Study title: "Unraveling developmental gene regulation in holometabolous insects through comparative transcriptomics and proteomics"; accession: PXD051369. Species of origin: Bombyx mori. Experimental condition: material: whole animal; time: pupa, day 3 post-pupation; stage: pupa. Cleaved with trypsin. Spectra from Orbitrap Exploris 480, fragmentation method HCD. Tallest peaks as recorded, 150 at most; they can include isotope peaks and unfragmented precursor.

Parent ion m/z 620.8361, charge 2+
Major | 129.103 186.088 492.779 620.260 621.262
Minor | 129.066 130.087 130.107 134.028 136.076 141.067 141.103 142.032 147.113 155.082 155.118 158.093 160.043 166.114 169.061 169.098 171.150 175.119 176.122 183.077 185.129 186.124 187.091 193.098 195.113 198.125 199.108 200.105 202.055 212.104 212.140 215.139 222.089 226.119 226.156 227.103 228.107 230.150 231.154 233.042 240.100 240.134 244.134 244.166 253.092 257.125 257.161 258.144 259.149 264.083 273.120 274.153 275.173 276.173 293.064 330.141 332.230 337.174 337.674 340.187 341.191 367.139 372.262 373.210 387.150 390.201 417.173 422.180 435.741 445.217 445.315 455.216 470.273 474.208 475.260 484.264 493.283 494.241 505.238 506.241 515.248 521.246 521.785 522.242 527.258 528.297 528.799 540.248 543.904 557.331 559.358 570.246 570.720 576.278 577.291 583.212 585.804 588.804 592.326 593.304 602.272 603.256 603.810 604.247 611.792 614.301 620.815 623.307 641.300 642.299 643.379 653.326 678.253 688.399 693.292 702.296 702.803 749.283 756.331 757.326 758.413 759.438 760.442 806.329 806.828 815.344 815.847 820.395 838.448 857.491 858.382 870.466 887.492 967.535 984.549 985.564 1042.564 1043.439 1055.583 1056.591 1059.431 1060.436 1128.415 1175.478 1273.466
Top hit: GQAPQAENLK[Carbamidomethyl]K 0.90
PTMs: carbamidomethylation on K10
Elemental formula: C52H89N17O18
Calculated monoisotopic mass: 1239.6571 Da
Share of listed intensity explained: 31%
Bonds covered: 10 of 10
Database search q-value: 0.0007
Observed mass: 1239.658 Da
Stretches of unproven order: none
Fragment assignments:
147.113,y1
332.230,y2
445.315,y3
559.358,y4
688.399,y5
759.438,y6
887.492,y7
984.549,y8
492.779,y8++
1055.583,y9
528.297,y9++
592.326,y10++
186.088,b2
257.125,b3
129.103,y1-H2O
130.087,y1-NH3
870.466,y7-NH3
435.741,y7-NH3++
484.264,y8-NH3++
169.061,b2-NH3
240.100,b3-NH3
158.093,a2
653.326,PQAENL internal
130.107,y1-H2O 13C
187.091,b2 13C
493.283,y8++ 13C
528.799,y9++ 13C
760.442,y6 13C
1056.591,y9 13C